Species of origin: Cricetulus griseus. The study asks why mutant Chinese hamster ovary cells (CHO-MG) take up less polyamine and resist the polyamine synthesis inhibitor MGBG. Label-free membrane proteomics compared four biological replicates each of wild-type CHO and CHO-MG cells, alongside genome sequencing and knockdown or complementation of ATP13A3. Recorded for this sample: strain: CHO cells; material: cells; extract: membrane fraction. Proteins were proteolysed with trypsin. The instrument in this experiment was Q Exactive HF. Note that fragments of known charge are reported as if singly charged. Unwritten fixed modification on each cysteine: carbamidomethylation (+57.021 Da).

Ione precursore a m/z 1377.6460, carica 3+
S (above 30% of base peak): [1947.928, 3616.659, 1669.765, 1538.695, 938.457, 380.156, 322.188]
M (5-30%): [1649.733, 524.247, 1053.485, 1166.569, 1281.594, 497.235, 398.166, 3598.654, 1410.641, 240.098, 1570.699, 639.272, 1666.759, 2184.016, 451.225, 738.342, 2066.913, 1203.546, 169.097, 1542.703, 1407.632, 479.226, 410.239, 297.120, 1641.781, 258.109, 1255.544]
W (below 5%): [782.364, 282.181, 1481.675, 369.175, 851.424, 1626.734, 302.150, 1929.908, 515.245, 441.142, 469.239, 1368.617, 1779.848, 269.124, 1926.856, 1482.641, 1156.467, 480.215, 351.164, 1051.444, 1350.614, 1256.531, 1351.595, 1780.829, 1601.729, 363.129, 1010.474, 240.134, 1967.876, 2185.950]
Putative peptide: EQGTVPGFIGFGTSHSDFGYVPAIQGAEDIDSLVDSDFR
Match probability: 0.90
Modifications: none
Molecular formula: C184H268N46O63
Assigned peaks: 1947.928 -> y(18)+, 3616.659 -> y(34)+, 1538.695 -> y(14)+, 938.457 -> y(8)+, 322.188 -> y(2)+, 1649.733 -> y(15)-NH3+, 524.247 -> y(4)+, 1053.485 -> y(9)+, 1166.569 -> y(10)+, 1281.594 -> y(11)+, 497.235 -> b(5)-H2O+, 398.166 -> b(4)-H2O+, 3598.654 -> y(34)-H2O+, 1410.641 -> y(12)+, 240.098 -> b(2)-H2O+, 639.272 -> y(5)+, 1666.759 -> y(15)+, 2184.016 -> b(21)+, 738.342 -> y(6)+, 2066.913 -> b(20)-H2O+, 169.097 -> int(PA), 410.239 -> int(PAIQ), 297.120 -> b(3)-H2O+, 258.109 -> b(2)+, 282.181 -> int(PAI), 1481.675 -> y(13)+, 851.424 -> y(7)+, 302.150 -> int(PGF), 1929.908 -> y(18)-H2O+, 515.245 -> b(5)+, 1368.617 -> y(25)-NH3++, 1779.848 -> y(16)+, 1601.729 -> y(30)++